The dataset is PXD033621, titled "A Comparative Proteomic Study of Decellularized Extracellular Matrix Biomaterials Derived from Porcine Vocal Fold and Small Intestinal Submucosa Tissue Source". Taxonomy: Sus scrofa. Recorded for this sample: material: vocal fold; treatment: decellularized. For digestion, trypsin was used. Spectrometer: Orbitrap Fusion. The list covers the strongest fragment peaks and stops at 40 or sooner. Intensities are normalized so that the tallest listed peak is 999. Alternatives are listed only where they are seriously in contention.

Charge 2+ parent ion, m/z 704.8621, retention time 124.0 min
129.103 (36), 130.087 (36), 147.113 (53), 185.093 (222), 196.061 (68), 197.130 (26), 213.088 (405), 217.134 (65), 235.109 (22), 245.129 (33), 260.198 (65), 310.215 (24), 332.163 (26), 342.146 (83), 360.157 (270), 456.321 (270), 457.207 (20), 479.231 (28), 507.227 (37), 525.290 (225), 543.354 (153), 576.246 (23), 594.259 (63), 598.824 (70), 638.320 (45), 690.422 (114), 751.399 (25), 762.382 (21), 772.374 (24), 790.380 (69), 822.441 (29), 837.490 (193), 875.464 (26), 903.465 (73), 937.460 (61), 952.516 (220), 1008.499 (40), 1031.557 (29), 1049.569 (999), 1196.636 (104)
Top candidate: DPFPDFFSPVLK
Posterior probability: 0.99
Alternatives: -
Modified residues: none | Chemical formula: C70H97N13O18 | Bond coverage: 9 of 11 | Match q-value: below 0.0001 | Neutral mass: 1407.710 Da
Ions assigned: y(9) 1049.569 | b(2) 213.088 | y(4) 456.321 | b(3) 360.157 | y(9) 2+ 525.290 | a(2) 185.093 | y(8) 952.516 | y(7) 837.490 | y(5) 543.354 | y(6) 690.422 | y(10) 1196.636 | b(3)-H2O 342.146 | y(10) 2+ 598.824 | y(2) 260.198 | int(PF-CO) 217.134 | int(PDFFS) 594.259 | y(1) 147.113 | int(FPDF) 507.227 | y(1)-H2O 129.103 | y(1)-NH3 130.087 | int(PF) 245.129 | y(9)-H2O 1031.557 | int(FFSP) 479.231 | int(PV) 197.130 | a(3) 332.163 | int(PVL) 310.215 | int(FS) 235.109 | b(4) 457.207